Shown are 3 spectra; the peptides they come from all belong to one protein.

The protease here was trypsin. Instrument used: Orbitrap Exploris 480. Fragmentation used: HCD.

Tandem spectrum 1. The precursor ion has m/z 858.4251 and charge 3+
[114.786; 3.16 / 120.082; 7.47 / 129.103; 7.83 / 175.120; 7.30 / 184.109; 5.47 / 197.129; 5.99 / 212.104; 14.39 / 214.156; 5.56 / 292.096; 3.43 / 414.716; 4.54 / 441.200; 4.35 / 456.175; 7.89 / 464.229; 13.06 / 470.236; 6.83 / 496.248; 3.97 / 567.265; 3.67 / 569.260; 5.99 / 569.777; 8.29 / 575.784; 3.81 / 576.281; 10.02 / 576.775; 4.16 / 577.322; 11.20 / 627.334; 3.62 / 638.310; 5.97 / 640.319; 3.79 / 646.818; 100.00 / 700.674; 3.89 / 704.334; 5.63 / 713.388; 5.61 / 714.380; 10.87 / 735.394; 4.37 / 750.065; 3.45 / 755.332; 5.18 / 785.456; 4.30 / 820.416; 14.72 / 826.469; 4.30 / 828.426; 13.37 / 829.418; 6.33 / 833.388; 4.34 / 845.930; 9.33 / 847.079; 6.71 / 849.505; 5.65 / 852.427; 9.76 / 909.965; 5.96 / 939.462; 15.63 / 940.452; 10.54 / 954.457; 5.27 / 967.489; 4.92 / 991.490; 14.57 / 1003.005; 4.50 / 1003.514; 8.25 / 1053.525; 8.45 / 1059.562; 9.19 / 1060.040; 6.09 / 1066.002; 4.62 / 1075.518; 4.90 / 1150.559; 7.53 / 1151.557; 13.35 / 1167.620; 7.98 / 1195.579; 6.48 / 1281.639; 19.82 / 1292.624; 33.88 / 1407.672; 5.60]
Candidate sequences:
- NPDELADKGLLDPGFYNHLSAMR [99%]
Fragment annotation: 175.120: y1 +R; 464.229: y4 +SAM; 577.322: y5 +L; 714.380: y6 +H; 828.426: y7 +N; 414.716: y7²⁺; 991.490: y8 +Y; 496.248: y8²⁺; 569.777: y9²⁺ +F; 1195.579: y10 +G; 1292.624: y11 +P; 646.818: y11²⁺; 1407.672: y12 +D; 704.334: y12²⁺; 845.930: y15²⁺ +GLL; 909.965: y16²⁺ +K; 967.489: y17²⁺ +D; 1003.005: y18²⁺ +A; 1059.562: y19²⁺ +L; 820.416: y22³⁺ +PDE; 212.104: b2 +NP; 456.175: b4 +DE; 569.260: b5 +L; 755.332: b7 +AD; 940.452: b9 +KG; 1053.525: b10 +L; 1281.639: b12 +LD; 638.310: y11-NH3²⁺; 184.109: a2; 852.427: parent-H2O³⁺; 120.082: immonium F; 1003.514: y18²⁺ iso1

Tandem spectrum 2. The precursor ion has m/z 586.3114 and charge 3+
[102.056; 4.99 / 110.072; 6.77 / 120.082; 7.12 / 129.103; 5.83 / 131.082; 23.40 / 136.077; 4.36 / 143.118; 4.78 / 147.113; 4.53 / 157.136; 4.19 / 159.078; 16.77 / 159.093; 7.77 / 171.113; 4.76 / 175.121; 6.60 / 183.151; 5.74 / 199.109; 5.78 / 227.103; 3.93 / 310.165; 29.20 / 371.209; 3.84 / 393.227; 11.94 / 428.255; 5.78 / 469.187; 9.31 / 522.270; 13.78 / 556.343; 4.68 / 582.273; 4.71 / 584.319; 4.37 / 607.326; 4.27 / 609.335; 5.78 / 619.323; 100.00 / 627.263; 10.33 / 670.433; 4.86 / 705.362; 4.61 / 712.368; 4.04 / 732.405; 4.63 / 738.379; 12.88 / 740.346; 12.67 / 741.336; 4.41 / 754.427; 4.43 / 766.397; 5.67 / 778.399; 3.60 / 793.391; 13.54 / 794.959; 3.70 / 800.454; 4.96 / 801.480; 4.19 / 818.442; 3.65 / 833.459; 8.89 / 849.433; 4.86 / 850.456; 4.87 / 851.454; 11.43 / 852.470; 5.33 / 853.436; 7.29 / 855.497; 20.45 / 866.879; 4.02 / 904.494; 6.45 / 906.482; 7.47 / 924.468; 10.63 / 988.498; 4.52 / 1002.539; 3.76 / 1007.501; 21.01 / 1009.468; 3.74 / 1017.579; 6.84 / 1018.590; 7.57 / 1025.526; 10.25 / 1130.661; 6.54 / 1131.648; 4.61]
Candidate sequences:
- SAAMEHILATLPEFAR [99%]
Fragment annotation: 175.121: y1 +R; 393.227: y3 +FA; 522.270: y4 +E; 619.323: y5 +P; 310.165: y5²⁺; 732.405: y6 +L; 833.459: y7 +T; 904.494: y8 +A; 1017.579: y9 +L; 1130.661: y10 +I; 159.078: b2 +SA; 627.263: b6; 740.346: b7 +I; 853.436: b8 +L; 924.468: b9 +A; 1025.526: b10 +T; 1007.501: b10-H2O; 131.082: a2; 199.109: int(PE-CO); 227.103: int(PE); 469.187: int(AMEH); 102.056: immonium E; 110.072: immonium H; 120.082: immonium F; 1018.590: y9 iso1

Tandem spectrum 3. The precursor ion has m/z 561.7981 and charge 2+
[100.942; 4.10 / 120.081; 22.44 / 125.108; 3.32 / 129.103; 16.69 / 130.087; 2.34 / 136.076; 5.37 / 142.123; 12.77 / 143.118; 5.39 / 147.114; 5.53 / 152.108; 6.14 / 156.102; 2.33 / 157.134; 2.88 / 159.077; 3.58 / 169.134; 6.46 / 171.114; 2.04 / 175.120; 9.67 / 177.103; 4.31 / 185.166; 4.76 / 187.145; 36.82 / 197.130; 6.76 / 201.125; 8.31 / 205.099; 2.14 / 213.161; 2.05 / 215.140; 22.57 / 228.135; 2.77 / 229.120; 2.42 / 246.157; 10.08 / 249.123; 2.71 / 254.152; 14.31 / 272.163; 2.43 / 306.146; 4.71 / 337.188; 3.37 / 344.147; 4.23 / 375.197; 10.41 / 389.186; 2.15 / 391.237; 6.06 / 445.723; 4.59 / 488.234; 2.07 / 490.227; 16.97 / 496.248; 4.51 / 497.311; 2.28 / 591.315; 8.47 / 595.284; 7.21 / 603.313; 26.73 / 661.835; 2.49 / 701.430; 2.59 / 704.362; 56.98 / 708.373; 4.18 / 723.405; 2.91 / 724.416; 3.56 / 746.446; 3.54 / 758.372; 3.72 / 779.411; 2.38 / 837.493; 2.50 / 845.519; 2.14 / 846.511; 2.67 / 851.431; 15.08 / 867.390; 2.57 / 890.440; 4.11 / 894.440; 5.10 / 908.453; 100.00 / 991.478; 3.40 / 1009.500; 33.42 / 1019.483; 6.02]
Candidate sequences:
- LTGFTLDEAR [99%]
Fragment annotation: 175.120: y1 +R; 246.157: y2 +A; 375.197: y3 +E; 490.227: y4 +D; 603.313: y5 +L; 704.362: y6 +T; 851.431: y7 +F; 908.453: y8 +G; 1009.500: y9 +T; 215.140: b2 +LT; 272.163: b3 +G; 890.440: y8-H2O; 445.723: y8-H2O²⁺; 496.248: y9-H2O²⁺; 197.130: b2-H2O; 254.152: b3-H2O; 187.145: a2; 159.077: int(TG); 177.103: int(GF-CO); 201.125: int(LD-CO); 205.099: int(GF); 229.120: int(LD); 249.123: int(FT); 306.146: int(TGF); 120.081: immonium F

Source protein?
Transcriptional regulator (C3Y92_02630, A0A4V0YQG2, Solidesulfovibrio carbinolicus).

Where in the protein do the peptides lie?
LTGFTLDEAR (47-56), SAAMEHILATLPEFAR (145-160), NPDELADKGLLDPGFYNHLSAMR (283-305).

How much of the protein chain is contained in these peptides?
49 of 423 residues (12%).